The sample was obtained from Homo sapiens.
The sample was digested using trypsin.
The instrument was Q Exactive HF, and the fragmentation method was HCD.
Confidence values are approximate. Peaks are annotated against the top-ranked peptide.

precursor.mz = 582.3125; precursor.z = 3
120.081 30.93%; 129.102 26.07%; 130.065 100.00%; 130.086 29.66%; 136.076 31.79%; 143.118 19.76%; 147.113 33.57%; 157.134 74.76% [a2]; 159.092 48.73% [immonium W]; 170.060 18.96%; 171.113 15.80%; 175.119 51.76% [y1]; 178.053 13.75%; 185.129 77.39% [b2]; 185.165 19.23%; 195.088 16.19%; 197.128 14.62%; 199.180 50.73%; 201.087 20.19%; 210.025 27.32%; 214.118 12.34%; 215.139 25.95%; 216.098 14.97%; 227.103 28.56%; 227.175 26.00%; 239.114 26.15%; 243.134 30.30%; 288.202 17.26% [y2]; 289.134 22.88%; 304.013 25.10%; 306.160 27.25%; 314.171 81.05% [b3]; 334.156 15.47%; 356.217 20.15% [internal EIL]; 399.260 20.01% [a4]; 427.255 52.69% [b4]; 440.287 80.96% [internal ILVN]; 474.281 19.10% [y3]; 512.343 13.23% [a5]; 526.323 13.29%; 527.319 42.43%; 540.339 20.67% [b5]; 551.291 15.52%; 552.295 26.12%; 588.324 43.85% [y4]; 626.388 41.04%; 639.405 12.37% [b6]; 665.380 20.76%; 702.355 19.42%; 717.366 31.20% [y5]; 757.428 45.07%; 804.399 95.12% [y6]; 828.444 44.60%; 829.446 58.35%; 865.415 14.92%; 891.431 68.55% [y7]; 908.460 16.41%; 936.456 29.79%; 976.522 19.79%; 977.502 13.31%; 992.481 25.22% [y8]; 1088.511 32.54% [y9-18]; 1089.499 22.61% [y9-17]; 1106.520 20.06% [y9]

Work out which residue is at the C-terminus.
Arginine [R].

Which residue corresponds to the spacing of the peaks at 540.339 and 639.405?
The gap is 99.066, which matches valine (V), residue mass 99.068.

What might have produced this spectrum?
LAEILVNTSSENWIR (very strong)

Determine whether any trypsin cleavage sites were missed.
No.

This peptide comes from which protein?
NACHT, LRR and PYD domains-containing protein 7 (NLRP7, Q8WX94), residues 54 to 68.